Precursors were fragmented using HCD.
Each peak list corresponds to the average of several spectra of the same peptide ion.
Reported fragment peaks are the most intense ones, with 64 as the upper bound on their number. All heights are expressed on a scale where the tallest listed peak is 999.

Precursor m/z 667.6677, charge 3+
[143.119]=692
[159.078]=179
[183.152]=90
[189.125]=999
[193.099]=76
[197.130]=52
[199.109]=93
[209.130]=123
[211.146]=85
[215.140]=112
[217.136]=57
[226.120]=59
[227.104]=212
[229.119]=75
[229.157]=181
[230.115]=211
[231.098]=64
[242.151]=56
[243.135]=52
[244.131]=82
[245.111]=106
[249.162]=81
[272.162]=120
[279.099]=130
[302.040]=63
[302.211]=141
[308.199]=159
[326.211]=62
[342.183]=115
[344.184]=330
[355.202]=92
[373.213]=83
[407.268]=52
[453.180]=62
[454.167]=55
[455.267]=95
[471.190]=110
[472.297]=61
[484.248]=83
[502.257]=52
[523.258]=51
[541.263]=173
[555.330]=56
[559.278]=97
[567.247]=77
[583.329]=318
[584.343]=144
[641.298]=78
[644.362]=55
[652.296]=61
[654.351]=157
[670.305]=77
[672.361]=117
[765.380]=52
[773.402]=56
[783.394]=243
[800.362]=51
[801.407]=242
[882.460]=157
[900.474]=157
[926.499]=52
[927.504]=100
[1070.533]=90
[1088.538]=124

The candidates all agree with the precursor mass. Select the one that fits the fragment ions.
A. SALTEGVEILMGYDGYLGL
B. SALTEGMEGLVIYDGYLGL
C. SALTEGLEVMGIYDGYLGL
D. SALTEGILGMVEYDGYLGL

Candidate C. Tally of matched b and y ions: 9 for A, 9 for B, 11 for C and 9 for D.

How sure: 99%
Labelled peaks:
  189.125 y2
  302.211 y3
  159.078 b2
  272.162 b3
  373.213 b4
  502.257 b5
  559.278 b6
  672.361 b7
  801.407 b8
  900.474 b9
  1088.538 b11
  355.202 b4-H2O
  484.248 b5-H2O
  541.263 b6-H2O
  654.351 b7-H2O
  783.394 b8-H2O
  882.460 b9-H2O
  1070.533 b11-H2O
  644.362 a7
  773.402 a8
  197.130 LT-H2O internal
  215.140 LT internal
  229.119 EV internal
  231.098 TE internal
  243.135 LE internal
  279.099 YD internal
  344.184 LTE internal